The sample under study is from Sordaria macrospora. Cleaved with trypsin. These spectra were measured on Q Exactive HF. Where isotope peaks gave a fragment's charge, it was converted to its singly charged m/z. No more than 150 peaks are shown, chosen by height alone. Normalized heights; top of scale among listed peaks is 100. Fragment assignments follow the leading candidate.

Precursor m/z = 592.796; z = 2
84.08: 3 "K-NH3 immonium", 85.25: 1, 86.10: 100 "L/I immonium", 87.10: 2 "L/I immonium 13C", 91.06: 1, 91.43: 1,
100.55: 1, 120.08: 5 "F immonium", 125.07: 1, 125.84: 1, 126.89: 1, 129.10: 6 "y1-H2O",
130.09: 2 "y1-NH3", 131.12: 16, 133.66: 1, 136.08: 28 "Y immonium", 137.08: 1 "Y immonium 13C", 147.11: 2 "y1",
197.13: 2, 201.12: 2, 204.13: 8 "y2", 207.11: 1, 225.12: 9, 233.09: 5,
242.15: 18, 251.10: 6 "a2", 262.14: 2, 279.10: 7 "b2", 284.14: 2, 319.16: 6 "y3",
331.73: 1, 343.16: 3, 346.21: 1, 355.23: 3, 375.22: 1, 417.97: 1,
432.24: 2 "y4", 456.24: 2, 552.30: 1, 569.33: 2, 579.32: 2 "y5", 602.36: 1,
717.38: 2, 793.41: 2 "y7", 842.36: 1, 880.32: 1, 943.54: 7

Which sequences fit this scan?
YDIDVFIDGK (prob. 0.99)

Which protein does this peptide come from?
3-isopropylmalate dehydratase (SMACR_01760, A0A8S8ZY95), residues 287 to 296.